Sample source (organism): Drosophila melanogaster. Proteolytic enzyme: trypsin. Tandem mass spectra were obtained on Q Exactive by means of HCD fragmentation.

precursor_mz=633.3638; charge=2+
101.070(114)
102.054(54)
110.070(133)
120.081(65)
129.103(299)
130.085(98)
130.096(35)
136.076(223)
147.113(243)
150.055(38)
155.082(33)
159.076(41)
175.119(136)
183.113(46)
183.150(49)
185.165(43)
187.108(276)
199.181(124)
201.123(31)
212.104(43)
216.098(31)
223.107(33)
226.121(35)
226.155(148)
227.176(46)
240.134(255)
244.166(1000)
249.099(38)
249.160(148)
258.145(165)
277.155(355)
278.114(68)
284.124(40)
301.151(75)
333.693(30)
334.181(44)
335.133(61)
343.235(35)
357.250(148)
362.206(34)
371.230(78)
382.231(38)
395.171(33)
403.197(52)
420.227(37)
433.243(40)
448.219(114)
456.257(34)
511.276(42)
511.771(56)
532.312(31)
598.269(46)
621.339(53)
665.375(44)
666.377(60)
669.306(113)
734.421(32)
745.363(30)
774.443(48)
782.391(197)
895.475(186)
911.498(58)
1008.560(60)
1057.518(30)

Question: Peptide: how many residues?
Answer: A total of 11 residues.

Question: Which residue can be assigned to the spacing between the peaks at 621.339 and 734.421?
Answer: Gap 113.082: leucine or isoleucine (L/I), residue mass 113.084.

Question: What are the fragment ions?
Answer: y1 +K at 147.113, y3 +SQ at 362.206, y4 +A at 433.243, y5 +V at 532.312, y7 +EI at 774.443, y8 +H at 911.498, y8 2+ at 456.257, b2 +LL at 227.176, b5 +QHE at 621.339, b6 +I at 734.421, y1-H2O at 129.103, y1-NH3 at 130.085, y2-NH3 at 258.145, y9-H2O 2+ at 511.276, y9-NH3 2+ at 511.771, a2 at 199.181, imm Q at 101.070, imm E at 102.054, imm H at 110.070

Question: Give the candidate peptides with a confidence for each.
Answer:
1. LLQHEIVASQK (confidence 99%)

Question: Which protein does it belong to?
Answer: Huntingtin interacting protein 1 (Hip1, Q8MQJ8), residues 952 to 962.

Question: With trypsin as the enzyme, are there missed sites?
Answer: No.